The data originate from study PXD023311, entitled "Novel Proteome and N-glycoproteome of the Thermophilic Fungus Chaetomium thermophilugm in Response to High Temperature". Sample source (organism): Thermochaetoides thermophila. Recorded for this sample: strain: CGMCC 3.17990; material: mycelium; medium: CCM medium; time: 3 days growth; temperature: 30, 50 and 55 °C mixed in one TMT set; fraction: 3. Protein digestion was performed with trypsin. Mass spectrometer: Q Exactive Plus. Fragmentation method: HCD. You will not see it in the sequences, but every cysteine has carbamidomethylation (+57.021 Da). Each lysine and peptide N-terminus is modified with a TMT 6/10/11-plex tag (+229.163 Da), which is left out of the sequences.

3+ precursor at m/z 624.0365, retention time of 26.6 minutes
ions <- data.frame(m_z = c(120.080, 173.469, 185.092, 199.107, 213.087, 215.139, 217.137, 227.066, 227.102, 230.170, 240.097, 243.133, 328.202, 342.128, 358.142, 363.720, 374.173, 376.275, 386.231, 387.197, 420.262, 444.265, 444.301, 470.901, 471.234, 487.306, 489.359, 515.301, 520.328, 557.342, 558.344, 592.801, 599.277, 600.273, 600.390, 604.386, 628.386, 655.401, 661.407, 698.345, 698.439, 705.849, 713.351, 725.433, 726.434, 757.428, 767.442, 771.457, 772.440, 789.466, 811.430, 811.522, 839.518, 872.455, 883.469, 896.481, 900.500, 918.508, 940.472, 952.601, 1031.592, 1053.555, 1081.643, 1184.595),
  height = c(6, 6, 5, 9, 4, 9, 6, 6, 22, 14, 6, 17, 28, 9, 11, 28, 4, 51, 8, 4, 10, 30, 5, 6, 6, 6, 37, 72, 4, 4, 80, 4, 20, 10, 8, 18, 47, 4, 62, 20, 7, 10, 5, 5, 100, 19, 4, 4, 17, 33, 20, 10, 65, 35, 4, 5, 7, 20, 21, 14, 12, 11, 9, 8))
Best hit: TLNPAILEQGDIK (99%)
Modified residues: only the fixed ones; Monoisotopic mass: 1869.0977 Da; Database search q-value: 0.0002; Source protein: Signal recognition particle subunit SRP68 (CTHT_0033730, G0S5V2); Position in protein: 227-239; Order not fixed by the main ion series: T1-L2
Peak assignments: {"LE-CO internal": 215.139, "intact tag": 230.170, "LE internal": 243.133, "y1": 376.275, "y5-H2O 2+": 386.231, "b2": 444.301, "y2": 489.359, "b3": 558.344, "y3": 604.386, "b4": 655.401, "y4": 661.407, "a5": 698.439, "b5": 726.434, "y5-H2O": 771.457, "y5-NH3": 772.440, "y5": 789.466, "a6": 811.522, "b6": 839.518, "y6-H2O": 900.500, "y6": 918.508, "b7": 952.601, "y7": 1031.592, "b8": 1081.643}